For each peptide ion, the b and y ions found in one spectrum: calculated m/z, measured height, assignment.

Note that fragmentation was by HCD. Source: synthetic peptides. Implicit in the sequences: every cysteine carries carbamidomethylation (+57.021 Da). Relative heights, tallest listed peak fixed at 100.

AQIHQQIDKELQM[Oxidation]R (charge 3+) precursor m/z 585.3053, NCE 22
> [175.119,3] = y1
> [200.103,55] = b2
> [313.187,10] = b3
> [322.154,2] = y2
> [346.673,2] = y5^2
> [410.721,20] = y6^2
> [450.213,6] = y3
> [450.246,6] = b4
> [467.741,3] = b8^2
> [468.234,8] = y7^2
> [524.776,6] = y8^2
> [531.788,6] = b9^2
> [563.297,15] = y4
> [578.305,5] = b5
> [588.806,11] = y9^2
> [596.309,20] = b10^2
> [652.835,38] = y10^2
> [692.340,14] = y5
> [706.363,6] = b6
> [721.364,87] = y11^2
> [777.906,100] = y12^2
> [790.398,3] = b13^2
> [819.447,7] = b7
> [820.435,8] = y6
> [841.936,2] = y13^2
> [934.474,13] = b8
> [935.461,7] = y7
> [1062.569,2] = b9

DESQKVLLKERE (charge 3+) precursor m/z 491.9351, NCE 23
> [148.060,1] = y1
> [245.077,23] = b2
> [281.153,4] = y4^2
> [304.162,2] = y2
> [332.109,2] = b3
> [337.695,6] = y5^2
> [344.169,2] = b6^2
> [394.237,4] = y6^2
> [400.711,2] = b7^2
> [433.204,8] = y3
> [443.771,3] = y7^2
> [457.253,2] = b8^2
> [507.819,9] = y8^2
> [561.299,13] = y4
> [571.848,10] = y9^2
> [588.262,1] = b5
> [615.364,100] = y10^2
> [674.383,8] = y5
> [679.886,2] = y11^2
> [687.331,7] = b6
> [787.467,3] = y6
> [800.415,7] = b7
> [886.536,1] = y7
> [913.499,2] = b8

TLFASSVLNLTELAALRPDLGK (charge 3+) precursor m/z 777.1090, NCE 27
> [147.113,5] = y1
> [215.139,54] = b2
> [317.218,8] = y3
> [362.207,21] = b3
> [433.245,9] = b4
> [529.298,7] = y5
> [685.399,6] = y6
> [698.912,6] = y13^2
> [755.933,26] = y14^2
> [798.483,5] = y7
> [812.475,37] = y15^2
> [862.009,14] = y16^2
> [905.525,26] = y17^2
> [940.557,10] = y9
> [949.041,57] = y18^2
> [949.541,60] = b18^2
> [984.560,50] = y19^2
> [1058.094,100] = y20^2

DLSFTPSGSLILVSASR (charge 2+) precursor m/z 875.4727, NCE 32
> [175.119,2] = y1
> [229.118,10] = b2
> [262.151,1] = y2
> [316.150,9] = b3
> [333.188,2] = y3
> [420.220,10] = y4
> [463.219,1] = b4
> [519.289,5] = y5
> [564.266,5] = b5
> [593.843,10] = y12^2
> [632.373,10] = y6
> [644.367,4] = y13^2
> [745.457,7] = y7
> [858.541,3] = y8
> [945.573,3] = y9
> [1002.594,7] = y10
> [1005.489,1] = b10
> [1089.626,8] = y11
> [1186.679,100] = y12
> [1287.727,16] = y13
> [1434.795,3] = y14
> [1521.827,2] = y15

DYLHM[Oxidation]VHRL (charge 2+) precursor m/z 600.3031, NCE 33
> [279.098,93] = b2
> [288.203,35] = y2
> [404.716,100] = y6^2
> [425.262,54] = y3
> [461.258,38] = y7^2
> [524.330,64] = y4
> [529.241,38] = b4
> [671.366,77] = y5
> [676.276,21] = b5
> [808.425,73] = y6
> [921.509,19] = y7

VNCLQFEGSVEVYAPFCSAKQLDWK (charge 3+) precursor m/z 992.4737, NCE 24
> [147.113,8] = y1
> [214.119,19] = b2
> [333.192,46] = y2
> [374.149,75] = b3
> [487.233,27] = b4
> [615.292,29] = b5
> [690.342,24] = y11^2
> [725.861,8] = y12^2
> [762.360,17] = b6
> [856.927,13] = y14^2
> [921.448,28] = y15^2
> [970.982,27] = y16^2
> [1014.498,16] = y17^2
> [1035.456,8] = b9
> [1043.009,64] = y18^2
> [1107.530,61] = y19^2
> [1181.065,100] = y20^2
> [1245.094,65] = y21^2
> [1301.636,43] = y22^2
> [1379.678,43] = y11
> [1381.651,29] = y23^2
> [1450.715,11] = y12

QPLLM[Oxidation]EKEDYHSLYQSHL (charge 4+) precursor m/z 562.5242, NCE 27
> [132.102,2] = y1
> [269.161,5] = y2
> [356.193,4] = y3
> [484.251,5] = y4
> [492.749,9] = y8^2
> [507.244,12] = y12^3
> [550.258,10] = y13^3
> [574.280,62] = y9^2
> [599.270,65] = y14^3
> [631.301,18] = b15^3
> [631.794,5] = y10^2
> [636.965,100] = y15^3
> [647.315,30] = y5
> [674.659,71] = y16^3
> [696.315,5] = y11^2
> [707.010,8] = y17^3
> [744.345,17] = b12^2
> [824.884,4] = y13^2
> [847.431,33] = y7
> [898.401,17] = y14^2

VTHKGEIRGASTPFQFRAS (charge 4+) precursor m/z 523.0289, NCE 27
> [106.050,7] = y1
> [177.087,1] = y2
> [201.123,1] = b2
> [240.632,1] = y4^2
> [262.153,1] = b5^2
> [304.661,2] = y5^2
> [333.188,4] = y3
> [338.182,2] = b3
> [350.533,1] = b10^3
> [378.195,1] = y6^2
> [379.544,1] = b11^3
> [413.226,3] = b12^3
> [426.722,13] = y7^2
> [445.577,1] = b13^3
> [461.267,1] = b8^2
> [466.277,1] = b4
> [480.257,32] = y4
> [494.600,1] = b14^3
> [525.296,1] = b10^2
> [537.286,1] = b15^3
> [568.812,5] = b11^2
> [584.644,1] = y16^3
> [608.315,44] = y5
> [619.336,100] = b12^2
> [630.331,1] = y17^3
> [638.343,1] = b17^3
> [652.341,1] = b6
> [662.022,1] = b18^3
> [664.013,1] = y18^3
> [667.862,1] = b13^2
> [719.383,1] = y13^2
> [741.397,10] = b14^2
> [755.383,7] = y6
> [805.426,1] = b15^2
> [852.436,1] = y7
> [876.463,1] = y16^2

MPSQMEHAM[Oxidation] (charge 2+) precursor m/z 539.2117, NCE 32
> [166.053,26] = y1
> [229.101,11] = b2
> [237.090,21] = y2
> [316.133,11] = b3
> [374.149,33] = y3
> [421.170,11] = b7^2
> [425.165,3] = y7^2
> [444.191,6] = b4
> [456.689,3] = b8^2
> [473.691,100] = y8^2
> [503.192,13] = y4
> [634.232,33] = y5
> [704.274,4] = b6
> [762.291,21] = y6
> [841.333,5] = b7
> [849.323,83] = y7
> [912.370,3] = b8
> [946.376,53] = y8

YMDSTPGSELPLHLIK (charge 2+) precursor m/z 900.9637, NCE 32
> [147.113,15] = y1
> [260.197,11] = y2
> [295.111,13] = b2
> [410.138,20] = b3
> [510.340,8] = y4
> [602.358,20] = y11^2
> [652.882,7] = y12^2
> [720.477,24] = y6
> [833.561,6] = y7
> [1106.657,14] = y10
> [1203.710,100] = y11
> [1391.789,7] = y13
> [1506.816,10] = y14

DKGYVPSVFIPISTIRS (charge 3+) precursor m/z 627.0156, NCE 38
> [106.050,1] = y1
> [244.129,1] = b2
> [262.151,1] = y2
> [301.151,1] = b3
> [330.671,1] = b6^2
> [374.187,1] = b7^2
> [375.235,2] = y3
> [387.229,16] = y7^2
> [464.214,2] = b4
> [476.283,5] = y4
> [563.315,40] = y5
> [660.335,1] = b6
> [676.399,14] = y6
> [747.367,9] = b7
> [773.452,100] = y7
> [846.436,23] = b8
> [886.536,4] = y8
> [993.504,14] = b9
> [1033.604,3] = y9
> [1106.588,1] = b10